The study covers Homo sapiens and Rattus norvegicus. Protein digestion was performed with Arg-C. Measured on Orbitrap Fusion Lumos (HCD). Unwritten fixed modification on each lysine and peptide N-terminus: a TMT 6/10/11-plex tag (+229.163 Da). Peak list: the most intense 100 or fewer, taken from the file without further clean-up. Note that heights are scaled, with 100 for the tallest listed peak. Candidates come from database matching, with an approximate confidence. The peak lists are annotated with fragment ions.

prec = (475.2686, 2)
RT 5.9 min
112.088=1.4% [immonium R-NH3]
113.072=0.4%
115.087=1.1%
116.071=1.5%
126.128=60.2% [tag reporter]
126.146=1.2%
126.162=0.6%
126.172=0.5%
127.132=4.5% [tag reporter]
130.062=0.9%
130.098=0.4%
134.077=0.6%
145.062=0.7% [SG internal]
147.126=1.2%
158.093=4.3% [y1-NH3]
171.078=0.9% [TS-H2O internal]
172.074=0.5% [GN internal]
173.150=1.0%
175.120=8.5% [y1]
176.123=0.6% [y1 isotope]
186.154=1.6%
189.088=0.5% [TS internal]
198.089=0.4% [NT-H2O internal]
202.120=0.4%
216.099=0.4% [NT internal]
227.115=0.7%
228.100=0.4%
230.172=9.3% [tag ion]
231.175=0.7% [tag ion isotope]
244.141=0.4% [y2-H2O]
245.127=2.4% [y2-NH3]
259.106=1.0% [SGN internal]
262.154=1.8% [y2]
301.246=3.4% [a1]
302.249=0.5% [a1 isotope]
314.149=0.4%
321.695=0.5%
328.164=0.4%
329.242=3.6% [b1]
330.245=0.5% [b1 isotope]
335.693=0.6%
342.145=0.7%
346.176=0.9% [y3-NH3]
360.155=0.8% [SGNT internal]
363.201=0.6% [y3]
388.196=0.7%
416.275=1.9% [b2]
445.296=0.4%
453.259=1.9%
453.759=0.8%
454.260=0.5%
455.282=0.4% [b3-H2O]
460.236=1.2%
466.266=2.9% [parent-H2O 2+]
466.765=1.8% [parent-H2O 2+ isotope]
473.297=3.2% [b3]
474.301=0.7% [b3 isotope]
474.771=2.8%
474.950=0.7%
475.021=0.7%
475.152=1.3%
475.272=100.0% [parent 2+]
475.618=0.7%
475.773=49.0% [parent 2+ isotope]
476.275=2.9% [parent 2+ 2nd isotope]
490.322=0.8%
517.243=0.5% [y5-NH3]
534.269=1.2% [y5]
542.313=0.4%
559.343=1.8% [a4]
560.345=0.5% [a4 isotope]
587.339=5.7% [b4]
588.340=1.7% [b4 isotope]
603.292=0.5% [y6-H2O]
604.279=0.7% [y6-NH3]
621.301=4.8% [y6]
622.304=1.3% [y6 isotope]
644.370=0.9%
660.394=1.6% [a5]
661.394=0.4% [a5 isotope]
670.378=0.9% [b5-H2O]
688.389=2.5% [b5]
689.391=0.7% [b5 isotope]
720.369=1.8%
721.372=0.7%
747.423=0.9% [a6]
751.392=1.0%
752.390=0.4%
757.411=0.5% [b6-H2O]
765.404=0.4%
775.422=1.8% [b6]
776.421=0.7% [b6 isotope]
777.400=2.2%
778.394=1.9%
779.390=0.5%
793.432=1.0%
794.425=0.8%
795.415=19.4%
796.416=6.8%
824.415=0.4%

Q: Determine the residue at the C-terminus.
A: R (arginine).

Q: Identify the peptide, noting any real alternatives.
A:
  VSGNTSR - near certain, 99%

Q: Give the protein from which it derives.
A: Heterogeneous nuclear ribonucleoproteins C1/C2 (HNRNPC, P07910, Homo sapiens), residues 161 to 167 (not unique: other genes encoding it, 1).

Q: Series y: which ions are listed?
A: y1, y2, y3, y5 and y6.

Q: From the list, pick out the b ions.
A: b1, b2, b3, b4, b5 and b6.